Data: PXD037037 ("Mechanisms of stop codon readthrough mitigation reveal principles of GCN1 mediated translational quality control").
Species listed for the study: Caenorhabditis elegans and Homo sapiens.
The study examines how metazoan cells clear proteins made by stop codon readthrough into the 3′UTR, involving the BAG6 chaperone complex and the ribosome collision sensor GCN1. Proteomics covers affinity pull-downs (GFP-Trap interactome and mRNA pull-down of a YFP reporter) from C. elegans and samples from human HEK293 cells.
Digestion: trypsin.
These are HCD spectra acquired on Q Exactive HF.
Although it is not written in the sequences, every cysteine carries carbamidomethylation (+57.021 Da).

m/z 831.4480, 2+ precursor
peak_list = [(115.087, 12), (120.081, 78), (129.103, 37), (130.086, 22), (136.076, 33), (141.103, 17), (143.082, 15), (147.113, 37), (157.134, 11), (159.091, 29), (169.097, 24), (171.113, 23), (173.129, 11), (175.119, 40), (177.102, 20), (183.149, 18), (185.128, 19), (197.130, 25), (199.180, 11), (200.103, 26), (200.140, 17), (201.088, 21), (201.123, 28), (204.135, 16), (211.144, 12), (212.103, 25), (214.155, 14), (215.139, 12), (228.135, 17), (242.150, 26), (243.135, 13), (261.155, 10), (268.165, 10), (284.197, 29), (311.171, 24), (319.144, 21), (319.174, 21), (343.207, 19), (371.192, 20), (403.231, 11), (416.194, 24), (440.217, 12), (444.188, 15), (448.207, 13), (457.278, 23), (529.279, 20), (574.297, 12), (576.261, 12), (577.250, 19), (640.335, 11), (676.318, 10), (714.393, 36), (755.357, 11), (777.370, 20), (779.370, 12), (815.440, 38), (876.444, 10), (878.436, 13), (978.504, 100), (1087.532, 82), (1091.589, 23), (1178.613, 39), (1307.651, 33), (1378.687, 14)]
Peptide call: LGLAESIYTGTVNPAR
Estimated probability: 0.99
Elemental formula: C73H120N20O24 | Calculated monoisotopic mass: 1660.8784 Da | Precursor error: +1.8 ppm | Explained intensity: 35% | Cleavages seen: 10 of 15 | Source protein: Chondroitin sulfate proteoglycan 4 (cpg-24, Q8WSN8) | Position in protein: 83-98 | Precursor neutral mass: 1660.881 Da | Order not shown by the fragments: L1-G2, G10-N13, P14-A15
Fragment assignments:
978.504 y9+
175.119 y1+
1178.613 y11+
815.440 y8+
714.393 y7+
1307.651 y12+
136.076 immonium Y
284.197 b3+
242.150 int GLA
311.171 int VNP
171.113 b2+
1091.589 y10+
371.192 int GLAE
343.207 y3+
1378.687 y13+
440.217 y4-NH3+
640.335 y6-NH3+